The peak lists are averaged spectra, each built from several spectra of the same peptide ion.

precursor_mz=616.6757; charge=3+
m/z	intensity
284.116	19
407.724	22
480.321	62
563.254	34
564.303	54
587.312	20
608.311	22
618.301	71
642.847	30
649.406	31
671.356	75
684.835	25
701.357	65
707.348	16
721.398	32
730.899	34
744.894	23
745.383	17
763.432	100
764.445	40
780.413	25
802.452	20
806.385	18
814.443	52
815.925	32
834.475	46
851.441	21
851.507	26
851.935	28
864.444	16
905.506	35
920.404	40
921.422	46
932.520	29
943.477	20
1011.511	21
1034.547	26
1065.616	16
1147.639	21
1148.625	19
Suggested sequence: RLPLPADAAELHGFAAAK [99%]
Intensity explained: 63%
Backbone bonds with an ion: 12 of 17
Residues whose order the peaks leave open: R1-L4, P5-D7
Peak annotations:
284.116	19	PAD internal
407.724	22	y8^2+
480.321	62	b4
563.254	34	?
564.303	54	y6
587.312	20	?
608.311	22	?
618.301	71	?
642.847	30	b12^2+
649.406	31	?
671.356	75	b13^2+
684.835	25	y14^2+
701.357	65	y7
707.348	16	?
721.398	32	?
730.899	34	?
744.894	23	b14^2+
745.383	17	b14^2+ isotope
763.432	100	b7
764.445	40	b7 isotope
780.413	25	b15^2+
802.452	20	?
806.385	18	?
814.443	52	y8
815.925	32	b16^2+
834.475	46	b8
851.441	21	b17^2+
851.507	26	?
851.935	28	b17^2+ isotope
864.444	16	?
905.506	35	b9
920.404	40	?
921.422	46	?
932.520	29	?
943.477	20	y9
1011.511	21	?
1034.547	26	b10
1065.616	16	?
1147.639	21	b11
1148.625	19	b11 isotope

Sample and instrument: Organism(s): Zea mays. Precursor fragmentation: CID.